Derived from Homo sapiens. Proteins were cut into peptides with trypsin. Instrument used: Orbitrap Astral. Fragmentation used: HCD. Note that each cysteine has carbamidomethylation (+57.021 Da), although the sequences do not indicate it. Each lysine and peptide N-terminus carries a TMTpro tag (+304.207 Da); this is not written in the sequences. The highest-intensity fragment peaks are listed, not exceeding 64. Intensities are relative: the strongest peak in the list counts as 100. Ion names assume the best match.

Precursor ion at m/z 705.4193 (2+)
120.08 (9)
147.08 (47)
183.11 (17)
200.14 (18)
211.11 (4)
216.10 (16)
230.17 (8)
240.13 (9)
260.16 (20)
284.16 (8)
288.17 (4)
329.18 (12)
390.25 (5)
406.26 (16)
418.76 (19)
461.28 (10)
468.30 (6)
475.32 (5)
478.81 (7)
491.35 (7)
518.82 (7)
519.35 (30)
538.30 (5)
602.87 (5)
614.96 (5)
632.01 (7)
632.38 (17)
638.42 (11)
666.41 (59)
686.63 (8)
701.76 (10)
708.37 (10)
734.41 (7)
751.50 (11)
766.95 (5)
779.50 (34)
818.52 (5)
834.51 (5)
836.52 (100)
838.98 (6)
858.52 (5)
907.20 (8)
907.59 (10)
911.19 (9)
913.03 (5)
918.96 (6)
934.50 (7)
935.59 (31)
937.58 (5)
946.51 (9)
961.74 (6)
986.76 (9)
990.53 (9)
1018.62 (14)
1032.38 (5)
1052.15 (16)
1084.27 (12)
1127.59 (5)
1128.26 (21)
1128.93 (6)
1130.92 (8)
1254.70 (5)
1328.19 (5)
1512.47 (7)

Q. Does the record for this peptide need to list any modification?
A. No, there is none to report.

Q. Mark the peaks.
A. 147.08 is y1, 260.16 is y2, 406.26 is b1, 519.35 is b2, 666.41 is b3, 779.50 is b4, 836.52 is b5, 935.59 is b6, 1018.62 is b7-H2O, 491.35 is a2, 638.42 is a3, 751.50 is a4, 907.59 is a6, 216.10 is int TN, 329.18 is int TNL, 120.08 is imm. F

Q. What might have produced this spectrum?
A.
1. TLFLGVTNLQ | 99%

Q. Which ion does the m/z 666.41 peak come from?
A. The ion b3 accounts for m/z 666.41: the first 3 residues (TLF), charge 1+.